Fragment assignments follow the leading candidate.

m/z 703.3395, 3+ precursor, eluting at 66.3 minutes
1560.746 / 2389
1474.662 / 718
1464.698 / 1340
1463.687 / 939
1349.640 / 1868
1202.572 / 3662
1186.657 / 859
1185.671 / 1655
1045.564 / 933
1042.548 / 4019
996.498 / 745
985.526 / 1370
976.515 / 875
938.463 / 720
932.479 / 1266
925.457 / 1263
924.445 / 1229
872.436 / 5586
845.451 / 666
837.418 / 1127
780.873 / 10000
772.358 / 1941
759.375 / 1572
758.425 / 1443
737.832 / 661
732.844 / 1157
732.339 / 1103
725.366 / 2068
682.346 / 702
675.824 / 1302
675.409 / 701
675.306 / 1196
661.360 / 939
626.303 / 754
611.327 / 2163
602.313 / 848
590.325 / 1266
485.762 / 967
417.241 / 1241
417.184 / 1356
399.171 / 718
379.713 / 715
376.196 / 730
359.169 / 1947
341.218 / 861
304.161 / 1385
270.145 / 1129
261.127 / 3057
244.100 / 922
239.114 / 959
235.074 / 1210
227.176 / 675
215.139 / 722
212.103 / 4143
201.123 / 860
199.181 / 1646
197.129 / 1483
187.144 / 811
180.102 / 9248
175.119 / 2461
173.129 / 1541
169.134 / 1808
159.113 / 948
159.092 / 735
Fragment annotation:
y(1) 175.119
y(2) 304.161
y(3) 417.241
y(4) 611.327
y(5) 725.366
y(6) 872.436
y(7) 985.526
y(8) 1042.548
y(9) 1202.572
y(10) 1349.640
y(11) 1463.687
y(11)++ 732.339
y(12) 1560.746
y(12)++ 780.873
y(13)++ 837.418
y(15)++ 924.445
b(2) 261.127
b(7) 759.375
y(12)-NH3++ 772.358
b(2)-CH4SO 197.129
b(4)-H2O 417.184
SL-CO internal 173.129
SL internal 201.123
PN internal 212.103
M[+15.9949]S internal 235.074
PNF internal 359.169
y(11)++ isotope 732.844
y(11) isotope 1464.698
Proposed sequence: LM[+15.9949]SSLPNFC[+57.0215]GIFNH[+57.0215]LER, 0.90
Chemical formula: C92H142N26O27S2
Precursor mass error: -0.6 ppm
Intensity explained: 60%
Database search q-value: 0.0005
Protein's organism: Homo sapiens
Precursor neutral mass: 2106.997 Da
Order not fixed by the main ion series: L1-M2

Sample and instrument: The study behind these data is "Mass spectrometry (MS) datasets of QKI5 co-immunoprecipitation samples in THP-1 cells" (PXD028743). The sample was sourced from Homo sapiens. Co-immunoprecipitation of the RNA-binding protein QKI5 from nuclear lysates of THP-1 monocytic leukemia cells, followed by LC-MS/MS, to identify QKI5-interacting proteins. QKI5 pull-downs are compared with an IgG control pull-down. The sample: strain: THP-1; material: nuclear lysate; treatment: anti-QKI5 immunoprecipitation. enzyme=trypsin. Data were collected with HCD fragmentation on Q Exactive.